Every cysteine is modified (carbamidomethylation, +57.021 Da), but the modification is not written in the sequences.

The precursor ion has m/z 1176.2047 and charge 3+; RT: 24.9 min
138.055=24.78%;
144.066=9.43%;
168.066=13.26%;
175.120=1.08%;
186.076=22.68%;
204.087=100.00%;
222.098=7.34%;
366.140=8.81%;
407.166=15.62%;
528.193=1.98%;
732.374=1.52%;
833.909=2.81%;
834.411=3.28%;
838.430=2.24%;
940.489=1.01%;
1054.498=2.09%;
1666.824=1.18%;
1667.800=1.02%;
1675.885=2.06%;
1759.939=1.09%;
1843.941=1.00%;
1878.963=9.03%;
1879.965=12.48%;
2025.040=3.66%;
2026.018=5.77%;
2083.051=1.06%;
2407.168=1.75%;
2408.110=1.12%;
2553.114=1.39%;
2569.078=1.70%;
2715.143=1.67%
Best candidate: VLPVN[Glycan:HexNAc6Hex3Fuc1]VTDYCQLVR
ID confidence: probable
Alternatives: none
Mods: an N-glycan of composition HexNAc6Hex3Fuc1 on N5; Formula: C146H240N26O71S; Bond coverage: 4 of 13; Protein: Fibrillin-1 (FBN1, P35555); Observed mass: 3525.592 Da; Stretches of unproven order: V1-L2, P3-V6, T7-D8, Y9-V13
Peak labels:
138.055  HexNAc fragment
144.066  HexNAc fragment
168.066  HexNAc-2H2O
175.120  y1
186.076  HexNAc-H2O
204.087  HexNAc
366.140  HexHexNAc
528.193  Hex2HexNAc
732.374  y12^2+
838.430  y6
1054.498  y8
1675.885  Y0
1878.963  Y1
1879.965  Y1 isotope
2025.040  Y1+Fuc

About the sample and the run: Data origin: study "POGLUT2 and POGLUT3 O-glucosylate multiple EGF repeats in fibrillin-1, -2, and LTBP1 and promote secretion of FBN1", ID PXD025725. Sample: Homo sapiens. Conditions of this sample: strain: HEK293T; material: recombinant protein purified from conditioned medium; genotype: POGLUT2 and POGLUT3 double knockout; protein: FBN1 N-terminal fragment. Protein cleavage by trypsin. Instrument: Q Exactive, HCD.